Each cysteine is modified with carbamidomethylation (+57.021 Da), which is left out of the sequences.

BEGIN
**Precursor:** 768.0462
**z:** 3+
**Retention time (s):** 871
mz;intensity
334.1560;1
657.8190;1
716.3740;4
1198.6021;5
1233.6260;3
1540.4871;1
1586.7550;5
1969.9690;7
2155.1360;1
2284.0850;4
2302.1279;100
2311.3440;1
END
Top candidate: FWKDN(deam)LQHKDSSVPNTGTAR
Estimated probability: 0.35
Competing matches: FWKDNLQ(deam)HKDSSVPNTGTAR, 0.15
Localization is not certain.
Ions assigned, taking the likeliest candidate:
716.3740: y7+
334.1560: b2+
1198.6021: b9+
1586.7550: b13+
2302.1279: precursor+

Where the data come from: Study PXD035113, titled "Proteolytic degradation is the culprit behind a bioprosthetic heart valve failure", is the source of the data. The sample originates from Homo sapiens. Leaflet tissue homogenised in T-PER with protease inhibitors, acetone precipitation, urea, DTT/iodoacetamide, trypsin digestion, C18 ZipTip desalting; nanoUHPLC C18 (Bruker Fifteen column), timsTOF Pro DDA-PASEF, positive mode. The sample was digested using trypsin.